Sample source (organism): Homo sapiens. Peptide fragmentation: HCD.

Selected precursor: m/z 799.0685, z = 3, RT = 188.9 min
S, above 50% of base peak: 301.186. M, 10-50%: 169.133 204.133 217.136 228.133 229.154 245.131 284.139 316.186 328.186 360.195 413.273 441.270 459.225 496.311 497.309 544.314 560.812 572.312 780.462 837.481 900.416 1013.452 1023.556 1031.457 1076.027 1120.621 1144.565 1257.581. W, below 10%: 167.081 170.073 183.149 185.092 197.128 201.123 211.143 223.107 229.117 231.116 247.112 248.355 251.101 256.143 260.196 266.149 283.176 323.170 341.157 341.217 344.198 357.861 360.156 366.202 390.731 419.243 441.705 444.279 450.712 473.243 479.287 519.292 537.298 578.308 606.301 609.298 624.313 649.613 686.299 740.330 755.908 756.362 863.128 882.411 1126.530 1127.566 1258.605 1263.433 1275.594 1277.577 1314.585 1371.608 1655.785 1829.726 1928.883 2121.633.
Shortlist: {"IMPSSSHLFGSMPWGPSVPVPGK": 0.99}
Mods: none
Calculated monoisotopic mass: 2394.1864 Da
Precursor error: -1.2 ppm
Backbone bonds with an ion: 11 of 22
Protein match: 5'-3' exoribonuclease 1 (XRN1, Q8IZH2)
Stretches of unproven order: I1-M2, P3-H7, L8-S11, P16-S17, P19-V20, G22-K23
Fragment matches:
mz,ion
167.081,internal PS-H2O
169.133,internal VP-CO
185.092,internal PS
197.128,internal VP
204.133,y2+
217.136,a2+
245.131,b2+
256.143,internal PW-CO
283.176,y3-H2O+
284.139,internal PW
301.186,y3+
341.157,internal PWG
390.731,y8++
419.243,y9++
497.309,y5+
560.812,y11++
609.298,internal PSSSHL
624.313,internal PWGPSV
740.330,b7+
780.462,y8+
837.481,y9+
900.416,b17++
1023.556,y10+
1076.027,y21++
1120.621,y11+
1126.530,b11-H2O+
1144.565,b11+
1257.581,b12-H2O+
1275.594,b12+